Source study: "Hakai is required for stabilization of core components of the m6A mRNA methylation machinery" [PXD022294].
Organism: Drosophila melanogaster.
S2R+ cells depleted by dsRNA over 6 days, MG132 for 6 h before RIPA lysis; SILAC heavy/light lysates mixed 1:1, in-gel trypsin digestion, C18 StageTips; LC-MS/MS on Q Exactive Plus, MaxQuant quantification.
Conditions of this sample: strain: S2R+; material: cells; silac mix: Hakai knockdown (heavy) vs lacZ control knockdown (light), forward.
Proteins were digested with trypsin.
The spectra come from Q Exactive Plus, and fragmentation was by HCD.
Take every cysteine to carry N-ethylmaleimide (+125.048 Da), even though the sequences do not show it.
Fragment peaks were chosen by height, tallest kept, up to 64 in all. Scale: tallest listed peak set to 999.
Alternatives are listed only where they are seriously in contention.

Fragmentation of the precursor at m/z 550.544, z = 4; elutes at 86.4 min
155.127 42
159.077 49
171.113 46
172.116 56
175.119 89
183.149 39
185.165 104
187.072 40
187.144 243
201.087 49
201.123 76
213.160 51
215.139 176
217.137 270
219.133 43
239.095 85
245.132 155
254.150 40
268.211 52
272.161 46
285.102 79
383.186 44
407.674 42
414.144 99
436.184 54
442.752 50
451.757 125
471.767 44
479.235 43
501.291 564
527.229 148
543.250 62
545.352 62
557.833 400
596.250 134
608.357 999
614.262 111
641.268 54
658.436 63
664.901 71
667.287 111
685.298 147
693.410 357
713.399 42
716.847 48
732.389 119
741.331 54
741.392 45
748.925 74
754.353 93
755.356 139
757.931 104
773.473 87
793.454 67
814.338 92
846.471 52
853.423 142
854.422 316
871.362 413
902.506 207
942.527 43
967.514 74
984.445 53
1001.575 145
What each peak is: 175.119 is y1 +R, 545.352 is y4 +NKK, 658.436 is y5 +I, 902.506 is y7 +ED, 451.757 is y7 2+, 1001.575 is y8 +V, 501.291 is y8 2+, 557.833 is y9 2+ +L, 608.357 is y10 2+ +T, 664.901 is y11 2+ +I, 693.410 is y12 2+ +G, 757.931 is y13 2+ +E, 793.454 is y14 2+ +A, 285.102 is b2 +M(+15.99)H, 414.144 is b3 +E, 527.229 is b4 +I, 614.262 is b5 +S, 685.298 is b6 +A, 814.338 is b7 +E, 407.674 is b7 2+, 871.362 is b8 +G, 436.184 is b8 2+, 984.445 is b9 +I, 543.250 is b10 2+ +T, 442.752 is y7-H2O 2+, 748.925 is y13-H2O 2+, 596.250 is b5-H2O, 667.287 is b6-H2O, 159.077 is internal-SA, 171.113 is internal-GI, 185.165 is internal-LV-CO, 187.072 is internal-EG, 187.144 is internal-IT-CO, 201.087 is internal-AE, 201.123 is internal-IS, 213.160 is internal-LV, 215.139 is internal-IT, 254.150 is internal-ISA-H2O, 272.161 is internal-ISA
Leading candidate: M(+15.99)HEISAEGITLVEDINKKR [99%]
Elemental formula: C93H159N27O32S
Calculated monoisotopic mass: 2198.1365 Da
Matched intensity: 73%
Bond coverage: 14 of 18
Protein: Protein ROP (Rop, Q07327)
Residues: 58-76